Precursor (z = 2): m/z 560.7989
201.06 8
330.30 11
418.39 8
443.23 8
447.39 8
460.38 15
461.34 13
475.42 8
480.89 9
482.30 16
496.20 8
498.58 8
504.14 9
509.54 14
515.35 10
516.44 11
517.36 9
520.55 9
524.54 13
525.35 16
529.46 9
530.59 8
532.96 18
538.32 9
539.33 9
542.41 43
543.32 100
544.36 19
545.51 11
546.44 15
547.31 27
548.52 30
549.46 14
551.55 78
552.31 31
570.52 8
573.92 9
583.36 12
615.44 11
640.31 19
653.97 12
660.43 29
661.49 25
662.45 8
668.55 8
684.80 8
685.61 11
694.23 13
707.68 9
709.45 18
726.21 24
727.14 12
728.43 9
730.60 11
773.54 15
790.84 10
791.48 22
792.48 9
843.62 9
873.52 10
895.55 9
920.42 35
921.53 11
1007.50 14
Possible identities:
- ISEMISEALK: secure
PTMs: none | Calculated monoisotopic mass: 1119.5846 Da | Precursor error: -1.2 ppm | Bond coverage: 6 of 9 | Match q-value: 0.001 | Measured neutral mass: 1119.583 Da
Fragment assignments:
201.06 8 b2
330.30 11 b3
418.39 8 none
443.23 8 none
447.39 8 none
460.38 15 y4
461.34 13 none
475.42 8 none
480.89 9 none
482.30 16 none
496.20 8 none
498.58 8 none
504.14 9 none
509.54 14 none
515.35 10 none
516.44 11 none
517.36 9 none
520.55 9 none
524.54 13 none
525.35 16 none
529.46 9 none
530.59 8 none
532.96 18 none
538.32 9 none
539.33 9 none
542.41 43 none
543.32 100 none
544.36 19 none
545.51 11 none
546.44 15 none
547.31 27 y5
548.52 30 none
549.46 14 none
551.55 78 precursor-H2O^2
552.31 31 none
570.52 8 none
573.92 9 none
583.36 12 none
615.44 11 none
640.31 19 none
653.97 12 none
660.43 29 y6
661.49 25 none
662.45 8 none
668.55 8 none
684.80 8 none
685.61 11 none
694.23 13 none
707.68 9 none
709.45 18 none
726.21 24 none
727.14 12 none
728.43 9 none
730.60 11 none
773.54 15 none
790.84 10 none
791.48 22 y7
792.48 9 y7+i
843.62 9 none
873.52 10 none
895.55 9 none
920.42 35 y8
921.53 11 y8+i
1007.50 14 y9

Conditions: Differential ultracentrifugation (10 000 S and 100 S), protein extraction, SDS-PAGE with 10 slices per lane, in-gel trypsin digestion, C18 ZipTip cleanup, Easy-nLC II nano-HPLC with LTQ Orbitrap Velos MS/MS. Sample details: run type: fraction series; organism: Methanosaeta and Candidatus Velamenicoccus archaeovorus (enrichment culture); material: cells; medium: methanogenic medium with limonene as carbon source; fraction: gel slice 01. The digest was prepared with trypsin. Acquisition details: instrument LTQ Orbitrap Velos, fragmentation CID. Fragment tolerance: 0.5 m/z.